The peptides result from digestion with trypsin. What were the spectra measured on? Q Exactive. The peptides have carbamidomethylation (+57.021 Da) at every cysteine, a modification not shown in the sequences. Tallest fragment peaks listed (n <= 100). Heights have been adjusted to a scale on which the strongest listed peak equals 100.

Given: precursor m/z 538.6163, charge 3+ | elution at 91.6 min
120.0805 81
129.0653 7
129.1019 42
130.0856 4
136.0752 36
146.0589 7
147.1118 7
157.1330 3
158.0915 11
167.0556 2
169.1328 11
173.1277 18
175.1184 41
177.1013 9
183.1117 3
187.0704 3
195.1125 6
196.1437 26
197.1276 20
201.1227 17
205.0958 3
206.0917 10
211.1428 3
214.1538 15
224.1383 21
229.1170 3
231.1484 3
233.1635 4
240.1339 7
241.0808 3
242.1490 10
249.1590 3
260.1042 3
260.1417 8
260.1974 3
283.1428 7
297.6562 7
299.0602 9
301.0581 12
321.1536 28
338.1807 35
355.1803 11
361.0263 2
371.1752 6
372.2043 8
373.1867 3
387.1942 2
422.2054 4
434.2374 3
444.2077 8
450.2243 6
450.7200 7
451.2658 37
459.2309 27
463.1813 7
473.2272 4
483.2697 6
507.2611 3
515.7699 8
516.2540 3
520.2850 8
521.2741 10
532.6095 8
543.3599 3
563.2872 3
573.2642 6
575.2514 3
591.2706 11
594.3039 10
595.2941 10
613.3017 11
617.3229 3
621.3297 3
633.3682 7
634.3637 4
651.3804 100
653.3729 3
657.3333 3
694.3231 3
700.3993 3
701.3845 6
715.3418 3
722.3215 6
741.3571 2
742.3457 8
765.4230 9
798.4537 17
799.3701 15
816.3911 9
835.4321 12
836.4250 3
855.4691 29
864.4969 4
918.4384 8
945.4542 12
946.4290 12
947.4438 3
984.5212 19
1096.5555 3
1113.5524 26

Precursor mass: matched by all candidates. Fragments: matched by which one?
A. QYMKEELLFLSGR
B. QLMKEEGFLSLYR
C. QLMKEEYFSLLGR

Option B, QLMKEEGFLSLYR.

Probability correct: 0.99
Identified fragments:
175.1184,y1+ +R
338.1807,y2+ +Y
451.2658,y3+ +L
651.3804,y5+ +LS
798.4537,y6+ +F
855.4691,y7+ +G
984.5212,y8+ +E
1113.5524,y9+ +E
621.3297,y10++ +K
242.1490,b2+ +QL
373.1867,b3+ +M
816.3911,b7+
158.0915,y1-NH3+
321.1536,y2-NH3+
434.2374,y3-NH3+
520.2850,y4-H2O+
521.2741,y4-NH3+
633.3682,y5-H2O+
224.1383,b2-H2O+
355.1803,b3-H2O+
483.2697,b4-H2O+
613.3017,b5-NH3+
741.3571,b6-H2O+
742.3457,b6-NH3+
799.3701,b7-NH3+
945.4542,b8-H2O+
946.4290,b8-NH3+
473.2272,b8-H2O++
214.1538,a2+
532.6095,precursor-H2O+++
173.1277,internal-LS-CO
177.1013,internal-GF-CO
183.1117,internal-LS-H2O
187.0704,internal-EG
201.1227,internal-LS
205.0958,internal-GF
260.1417,internal-MK
444.2077,internal-KEEG
463.1813,internal-EEGF
120.0805,immonium F
136.0752,immonium Y